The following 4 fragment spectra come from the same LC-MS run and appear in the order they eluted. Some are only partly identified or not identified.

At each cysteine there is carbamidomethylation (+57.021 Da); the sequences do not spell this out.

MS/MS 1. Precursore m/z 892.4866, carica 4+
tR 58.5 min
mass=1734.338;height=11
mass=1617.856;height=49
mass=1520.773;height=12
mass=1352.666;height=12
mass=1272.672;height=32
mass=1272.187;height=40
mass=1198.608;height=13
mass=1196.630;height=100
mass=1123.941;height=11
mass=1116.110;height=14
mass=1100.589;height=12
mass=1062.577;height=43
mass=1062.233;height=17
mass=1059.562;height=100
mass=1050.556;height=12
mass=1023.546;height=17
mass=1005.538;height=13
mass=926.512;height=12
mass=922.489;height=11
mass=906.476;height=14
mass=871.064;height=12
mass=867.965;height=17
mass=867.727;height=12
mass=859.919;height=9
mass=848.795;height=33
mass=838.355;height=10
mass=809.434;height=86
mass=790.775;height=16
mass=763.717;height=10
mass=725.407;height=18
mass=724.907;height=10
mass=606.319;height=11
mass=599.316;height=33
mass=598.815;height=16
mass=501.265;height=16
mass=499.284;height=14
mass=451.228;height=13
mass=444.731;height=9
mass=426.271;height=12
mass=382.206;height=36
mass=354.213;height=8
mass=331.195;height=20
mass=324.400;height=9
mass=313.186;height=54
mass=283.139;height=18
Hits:
  VPANPASVSTVPSKLPTSSKPPGAVPSNALTNPAPSK with an M+1 precursor (highly likely)
Measured neutral mass: 3565.917 Da (M+1 peak)
Fragment annotation:
- y12, 1196.630
- y22^2, 1059.562
- y17^2, 809.434
- y3-H2O, 313.186
- y17, 1617.856
- y33^3 iso1, 1062.577
- y26^2, 1272.187
- b4, 382.206
- y12^2 iso1, 599.316
- y3, 331.195
- internal PAN, 283.139
- b15^2 iso1, 725.407
- b11, 1023.546
- y33^3, 1062.233
- b25^3, 790.775
- internal PTSSK, 501.265
- y12^2, 598.815
- y5, 499.284
- b10-H2O, 906.476
- y23^2, 1116.110
- internal PANPA, 451.228
- b11-H2O, 1005.538
- internal PSKL, 426.271
- b23^2, 1100.589
- y22-H2O^2, 1050.556
- y35^3, 1123.941
- b15^2, 724.907
- a4, 354.213

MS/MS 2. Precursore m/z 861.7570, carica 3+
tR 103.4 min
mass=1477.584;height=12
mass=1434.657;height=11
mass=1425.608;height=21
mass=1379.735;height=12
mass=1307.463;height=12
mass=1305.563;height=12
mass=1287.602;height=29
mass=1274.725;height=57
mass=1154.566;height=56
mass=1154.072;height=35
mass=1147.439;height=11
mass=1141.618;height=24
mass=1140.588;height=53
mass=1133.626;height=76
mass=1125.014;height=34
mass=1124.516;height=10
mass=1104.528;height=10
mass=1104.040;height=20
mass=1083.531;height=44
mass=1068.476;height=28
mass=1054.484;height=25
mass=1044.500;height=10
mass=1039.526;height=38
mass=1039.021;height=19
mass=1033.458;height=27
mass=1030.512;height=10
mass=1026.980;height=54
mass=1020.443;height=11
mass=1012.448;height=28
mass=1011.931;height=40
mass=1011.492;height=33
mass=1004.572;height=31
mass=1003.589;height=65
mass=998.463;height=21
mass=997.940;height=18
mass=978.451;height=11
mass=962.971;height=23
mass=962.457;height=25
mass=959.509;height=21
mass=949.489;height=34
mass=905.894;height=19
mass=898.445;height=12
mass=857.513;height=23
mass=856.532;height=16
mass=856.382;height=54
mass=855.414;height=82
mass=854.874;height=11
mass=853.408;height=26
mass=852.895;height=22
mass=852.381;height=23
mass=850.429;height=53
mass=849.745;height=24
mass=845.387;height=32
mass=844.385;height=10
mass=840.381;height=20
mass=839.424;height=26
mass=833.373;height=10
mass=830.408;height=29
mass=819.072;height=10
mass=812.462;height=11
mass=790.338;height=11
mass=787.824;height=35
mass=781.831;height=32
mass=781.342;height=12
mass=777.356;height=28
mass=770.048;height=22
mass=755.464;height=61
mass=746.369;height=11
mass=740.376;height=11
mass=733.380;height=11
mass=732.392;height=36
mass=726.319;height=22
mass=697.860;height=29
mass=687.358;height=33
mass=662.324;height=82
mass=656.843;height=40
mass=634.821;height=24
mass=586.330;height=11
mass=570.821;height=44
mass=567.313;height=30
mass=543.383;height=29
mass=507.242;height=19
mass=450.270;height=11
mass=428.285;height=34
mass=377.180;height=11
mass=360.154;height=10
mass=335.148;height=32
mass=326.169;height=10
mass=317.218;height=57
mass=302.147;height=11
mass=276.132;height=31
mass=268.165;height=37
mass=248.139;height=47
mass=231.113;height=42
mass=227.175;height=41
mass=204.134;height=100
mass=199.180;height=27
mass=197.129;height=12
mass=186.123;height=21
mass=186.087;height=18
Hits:
  QFTECGEKGEYIHFTPDLLLGK with an M+1 precursor (highly likely)
Measured neutral mass: 2582.249 Da (M+1 peak)
Fragment annotation:
- y2, 204.134
- precursor-H2O^3, 855.414
- y9, 1003.589
- y7, 755.464
- y3, 317.218
- y20^2 iso1, 1154.566
- a2, 248.139
- y10^2, 570.821
- b17-NH3^2, 1011.931
- y18^2 iso1, 1039.526
- y20^2, 1154.072
- b19-NH3^2, 1125.014
- b13-NH3^2, 781.831
- b2, 276.132
- y5, 543.383
- b18-NH3^2, 1068.476
- b12-NH3, 1425.608
- y2-H2O, 186.123
- b15-NH3^2, 905.894
- y18^2, 1039.021
- b13-H2O^2, 781.342
- b17^2, 1020.443
- b3, 377.180
- b14-H2O^2, 854.874
- b13^2, 790.338
- y18-NH3^2, 1030.512
- b3-NH3, 360.154
- b19-H2O^2, 1124.516
- internal PDL, 326.169

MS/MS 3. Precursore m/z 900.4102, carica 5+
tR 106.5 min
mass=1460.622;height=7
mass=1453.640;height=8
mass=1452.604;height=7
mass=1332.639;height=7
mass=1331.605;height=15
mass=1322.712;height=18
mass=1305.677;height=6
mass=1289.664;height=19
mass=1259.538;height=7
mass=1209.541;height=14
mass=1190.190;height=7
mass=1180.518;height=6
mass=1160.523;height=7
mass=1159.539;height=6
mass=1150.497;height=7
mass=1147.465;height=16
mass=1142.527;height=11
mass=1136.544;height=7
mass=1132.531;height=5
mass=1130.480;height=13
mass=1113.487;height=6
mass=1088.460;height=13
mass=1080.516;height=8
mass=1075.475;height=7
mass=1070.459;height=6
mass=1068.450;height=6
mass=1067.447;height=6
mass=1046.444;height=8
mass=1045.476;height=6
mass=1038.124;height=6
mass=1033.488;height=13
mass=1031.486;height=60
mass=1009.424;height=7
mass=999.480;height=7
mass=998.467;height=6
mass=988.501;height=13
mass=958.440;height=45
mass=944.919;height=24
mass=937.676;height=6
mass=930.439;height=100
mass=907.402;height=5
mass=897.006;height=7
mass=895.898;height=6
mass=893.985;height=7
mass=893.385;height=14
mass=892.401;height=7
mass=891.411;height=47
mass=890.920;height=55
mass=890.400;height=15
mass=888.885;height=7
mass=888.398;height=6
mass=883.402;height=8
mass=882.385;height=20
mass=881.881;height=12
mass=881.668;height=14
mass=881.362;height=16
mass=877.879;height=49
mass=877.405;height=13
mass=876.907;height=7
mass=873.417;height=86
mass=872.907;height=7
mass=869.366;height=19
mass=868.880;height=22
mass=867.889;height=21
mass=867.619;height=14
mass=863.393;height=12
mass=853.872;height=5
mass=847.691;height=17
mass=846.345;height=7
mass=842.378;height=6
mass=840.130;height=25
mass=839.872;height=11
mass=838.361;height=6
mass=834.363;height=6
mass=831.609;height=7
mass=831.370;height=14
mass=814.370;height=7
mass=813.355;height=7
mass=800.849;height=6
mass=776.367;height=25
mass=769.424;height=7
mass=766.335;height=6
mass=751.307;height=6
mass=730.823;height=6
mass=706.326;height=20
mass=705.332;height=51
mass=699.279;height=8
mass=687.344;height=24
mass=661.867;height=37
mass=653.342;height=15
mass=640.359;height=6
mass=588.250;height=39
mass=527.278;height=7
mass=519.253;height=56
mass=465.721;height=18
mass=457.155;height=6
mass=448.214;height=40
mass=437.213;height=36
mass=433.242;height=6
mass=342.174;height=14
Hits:
  FPDEDEILEKDEALEDEDNKKDDGISFSNQTGPAWAGSER with an M+1 precursor (highly likely)
Measured neutral mass: 4497.015 Da (M+1 peak)
Fragment annotation:
- y9, 930.439
- y8, 873.417
- y10, 1031.486
- y5, 519.253
- y6, 705.332
- y4, 448.214
- y8^2, 437.213
- y7, 776.367
- b16^2, 944.919
- y9^2, 465.721
- b11, 1331.605
- b9, 1088.460
- y11-NH3, 1142.527
- internal PDEDEI, 699.279
- b17^2, 1009.424
- b12, 1460.622
- b14-NH3^2, 814.370
- b7, 846.345
- b28^3, 1075.475
- b29^3, 1113.487
- internal PDED, 457.155
- b9-H2O, 1070.459
- b12^2, 730.823
- b13^2, 766.335
- y11, 1159.539

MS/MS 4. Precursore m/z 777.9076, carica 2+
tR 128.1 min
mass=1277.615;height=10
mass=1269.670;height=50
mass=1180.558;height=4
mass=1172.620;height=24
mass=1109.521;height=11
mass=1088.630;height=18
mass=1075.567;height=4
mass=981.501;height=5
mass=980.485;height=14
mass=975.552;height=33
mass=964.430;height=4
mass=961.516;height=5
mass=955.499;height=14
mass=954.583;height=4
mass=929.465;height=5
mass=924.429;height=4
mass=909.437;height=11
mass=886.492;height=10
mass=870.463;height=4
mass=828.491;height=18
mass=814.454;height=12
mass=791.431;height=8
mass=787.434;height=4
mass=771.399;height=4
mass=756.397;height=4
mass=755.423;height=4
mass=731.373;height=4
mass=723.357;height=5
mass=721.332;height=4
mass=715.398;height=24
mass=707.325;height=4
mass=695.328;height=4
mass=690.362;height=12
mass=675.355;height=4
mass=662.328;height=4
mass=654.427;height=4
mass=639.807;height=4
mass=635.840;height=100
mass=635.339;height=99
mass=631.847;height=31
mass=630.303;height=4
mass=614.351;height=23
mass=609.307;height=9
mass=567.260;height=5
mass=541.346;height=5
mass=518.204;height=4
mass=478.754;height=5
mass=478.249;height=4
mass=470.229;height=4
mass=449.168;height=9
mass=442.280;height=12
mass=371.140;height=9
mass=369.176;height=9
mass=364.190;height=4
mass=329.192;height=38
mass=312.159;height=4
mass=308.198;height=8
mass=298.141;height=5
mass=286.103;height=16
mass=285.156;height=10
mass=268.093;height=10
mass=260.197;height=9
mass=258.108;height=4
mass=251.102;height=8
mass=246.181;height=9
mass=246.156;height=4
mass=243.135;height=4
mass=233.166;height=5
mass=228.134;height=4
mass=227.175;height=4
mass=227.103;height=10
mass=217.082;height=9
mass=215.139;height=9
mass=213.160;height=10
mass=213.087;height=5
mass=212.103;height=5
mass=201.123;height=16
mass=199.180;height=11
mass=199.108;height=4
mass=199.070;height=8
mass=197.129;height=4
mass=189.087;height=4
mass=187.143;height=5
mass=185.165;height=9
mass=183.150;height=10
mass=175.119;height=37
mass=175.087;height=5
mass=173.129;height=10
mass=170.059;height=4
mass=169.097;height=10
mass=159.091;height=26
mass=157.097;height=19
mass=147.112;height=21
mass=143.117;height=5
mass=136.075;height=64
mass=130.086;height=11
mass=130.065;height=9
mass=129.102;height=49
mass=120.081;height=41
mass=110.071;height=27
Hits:
  GVQ(deam)PPNFSWVLPGR (about even)
  GVQPPNFSWVLPGR with an M+1 precursor (about even)
Deamidation and a 13C precursor both add about 1 Da.
Measured neutral mass: 1553.801 Da
Fragment annotation, taking the likeliest candidate:
- y11^2 iso1, 635.840
- y11^2, 635.339
- y11, 1269.670
- a2, 129.102
- imm F, 120.081
- y3, 329.192
- y1, 175.119
- imm W, 159.091
- y10, 1172.620
- b2, 157.097
- y7, 814.454
- y4, 442.280
- y8, 961.516
- y5, 541.346
- y9, 1075.567
Another precursor seems to contribute: DTSYLFITGPDVVK, charge 2, m/z 777.91; its peaks: y1 147.112, b2 217.082, y2 246.181, y6 614.351, y7 715.398, y9 975.552, y10 1088.630

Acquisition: This sample is of Homo sapiens origin. Conditions of this sample: material: colon mucosal biopsy (sigmoid colon); clinical group: healthy; treatment: RNAlater; time: 0 min before stabilization; method: label-free nanoLC-MS/MS, Q Exactive Plus, positive HCD. The sample was digested using trypsin. Peptides were fragmented with HCD.